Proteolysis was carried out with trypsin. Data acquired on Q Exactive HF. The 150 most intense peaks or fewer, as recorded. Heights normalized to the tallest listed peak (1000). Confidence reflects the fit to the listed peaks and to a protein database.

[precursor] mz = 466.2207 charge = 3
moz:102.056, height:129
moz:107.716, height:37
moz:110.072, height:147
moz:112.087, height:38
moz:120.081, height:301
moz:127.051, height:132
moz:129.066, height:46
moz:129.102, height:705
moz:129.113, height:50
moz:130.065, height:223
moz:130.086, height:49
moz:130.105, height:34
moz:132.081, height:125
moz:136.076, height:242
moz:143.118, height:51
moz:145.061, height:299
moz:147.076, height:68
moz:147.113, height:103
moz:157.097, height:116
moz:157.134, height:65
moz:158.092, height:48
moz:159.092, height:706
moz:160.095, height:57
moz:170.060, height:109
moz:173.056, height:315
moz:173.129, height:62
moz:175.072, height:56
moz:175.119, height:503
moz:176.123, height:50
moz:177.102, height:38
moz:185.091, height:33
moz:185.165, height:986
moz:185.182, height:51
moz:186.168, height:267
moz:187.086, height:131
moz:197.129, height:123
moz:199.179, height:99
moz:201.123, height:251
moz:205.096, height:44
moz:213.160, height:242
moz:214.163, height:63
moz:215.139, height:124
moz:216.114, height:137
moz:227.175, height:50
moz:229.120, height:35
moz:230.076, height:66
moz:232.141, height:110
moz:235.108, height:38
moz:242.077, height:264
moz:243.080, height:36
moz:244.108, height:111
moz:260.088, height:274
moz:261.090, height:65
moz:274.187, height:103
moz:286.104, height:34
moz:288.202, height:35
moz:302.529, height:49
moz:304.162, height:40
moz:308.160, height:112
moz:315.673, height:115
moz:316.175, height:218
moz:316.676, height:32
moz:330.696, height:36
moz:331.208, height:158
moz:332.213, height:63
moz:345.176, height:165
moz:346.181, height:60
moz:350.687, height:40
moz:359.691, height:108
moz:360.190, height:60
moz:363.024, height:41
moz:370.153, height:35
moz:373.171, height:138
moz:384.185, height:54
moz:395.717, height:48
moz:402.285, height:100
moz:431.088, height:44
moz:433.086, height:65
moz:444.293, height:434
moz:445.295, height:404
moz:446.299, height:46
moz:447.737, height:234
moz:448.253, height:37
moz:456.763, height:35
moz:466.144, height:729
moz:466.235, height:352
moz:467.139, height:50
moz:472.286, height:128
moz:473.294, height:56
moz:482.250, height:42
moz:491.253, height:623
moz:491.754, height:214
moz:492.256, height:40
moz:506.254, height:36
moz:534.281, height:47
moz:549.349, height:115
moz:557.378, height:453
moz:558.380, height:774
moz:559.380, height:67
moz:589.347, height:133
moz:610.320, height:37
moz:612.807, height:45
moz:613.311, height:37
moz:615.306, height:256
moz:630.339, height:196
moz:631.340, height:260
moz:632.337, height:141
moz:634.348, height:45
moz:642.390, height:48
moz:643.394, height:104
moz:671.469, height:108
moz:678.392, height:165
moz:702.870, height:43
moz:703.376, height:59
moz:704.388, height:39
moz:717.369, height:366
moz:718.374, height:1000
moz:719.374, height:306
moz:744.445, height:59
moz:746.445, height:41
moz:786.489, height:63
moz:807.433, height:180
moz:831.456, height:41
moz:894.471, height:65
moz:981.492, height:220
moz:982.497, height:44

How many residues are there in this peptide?
Peptide length = 12 residues.

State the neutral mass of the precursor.
1395.640 Da [(m/z − 1.00728) × 3].

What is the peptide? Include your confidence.
DGGWSSEEFKVR
Confidence in the match: 99%

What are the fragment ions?
159.092 [Imm-W], 491.253 [y8 2+], 175.119 [y1], 173.056 [b2], 120.081 [Imm-F], 145.061 [a2], 447.737 [y7 2+], 981.492 [y8], 491.754 [y8 2+ 13C], 807.433 [y6], 678.392 [y5], 102.056 [Imm-E], 549.349 [y4], 274.187 [y2], 402.285 [y3], 230.076 [b3], 894.471 [y7], 160.095 [Imm-W 13C], 129.113 [Imm-R], 176.123 [y1 13C], 158.092 [y1-NH3], 612.807 [y10 2+], 982.497 [y8 13C], 482.250 [y8-H2O 2+], 492.256 [y8 2+ 13C2], 112.087 [Imm-R-NH3], 613.311 [y10 2+ 13C], 330.696 [y5-H2O 2+]
Probable second peptide in the scan: GSDIIIVGR [z=2] - 232.141 [y2], 260.088 [b3], 331.208 [y3], 373.171 [b4], 444.293 [y4], 557.378 [y5]